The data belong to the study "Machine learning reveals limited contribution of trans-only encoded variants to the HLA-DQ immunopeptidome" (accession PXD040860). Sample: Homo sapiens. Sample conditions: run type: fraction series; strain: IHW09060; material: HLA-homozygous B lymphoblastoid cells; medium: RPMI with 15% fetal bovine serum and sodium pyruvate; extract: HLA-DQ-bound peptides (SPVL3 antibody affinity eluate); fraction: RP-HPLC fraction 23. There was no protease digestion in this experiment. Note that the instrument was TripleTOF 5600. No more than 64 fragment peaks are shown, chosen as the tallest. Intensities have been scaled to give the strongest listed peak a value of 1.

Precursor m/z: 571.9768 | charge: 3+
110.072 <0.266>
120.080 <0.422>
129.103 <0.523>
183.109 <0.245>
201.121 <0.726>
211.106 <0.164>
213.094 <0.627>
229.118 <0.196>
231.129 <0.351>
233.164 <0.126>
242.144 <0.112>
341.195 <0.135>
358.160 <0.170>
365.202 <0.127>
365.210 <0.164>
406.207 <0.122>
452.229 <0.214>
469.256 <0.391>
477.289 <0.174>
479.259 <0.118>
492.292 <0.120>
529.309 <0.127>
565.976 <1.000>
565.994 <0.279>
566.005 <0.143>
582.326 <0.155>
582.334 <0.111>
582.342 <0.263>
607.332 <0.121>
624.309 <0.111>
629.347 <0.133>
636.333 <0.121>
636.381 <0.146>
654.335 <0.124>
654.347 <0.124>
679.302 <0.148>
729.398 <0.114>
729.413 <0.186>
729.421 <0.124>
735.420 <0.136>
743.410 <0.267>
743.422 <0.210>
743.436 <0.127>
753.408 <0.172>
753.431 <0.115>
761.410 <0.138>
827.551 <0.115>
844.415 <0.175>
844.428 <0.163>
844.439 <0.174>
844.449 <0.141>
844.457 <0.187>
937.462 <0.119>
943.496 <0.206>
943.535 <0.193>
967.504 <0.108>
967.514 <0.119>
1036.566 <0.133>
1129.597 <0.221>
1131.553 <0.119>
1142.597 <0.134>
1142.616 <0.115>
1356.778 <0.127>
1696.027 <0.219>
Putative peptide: EVEVKSVVDFIQKHG
Probability: 99%
Molecular formula: C77H124N20O24
Bonds covered: 11 of 14
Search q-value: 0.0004
Measured neutral mass: 1712.909 Da
Order taken from the database: E1-V2, S6-V7, H14-G15
Peak identities: 110.072 H immonium, 120.080 F immonium, 201.121 a2, 211.106 b2-H2O, 213.094 y2, 229.118 b2, 341.195 y3, 358.160 b3, 365.202 y6++, 452.229 y4-NH3, 469.256 y4, 565.976 precursor-H2O+++, 582.334 y5, 629.347 y11++, 654.347 b6-H2O, 729.398 y6, 743.410 y13++, 753.408 b7-H2O, 844.428 y7, 943.496 y8, 967.514 b9-H2O, 1129.597 y10, 1356.778 y12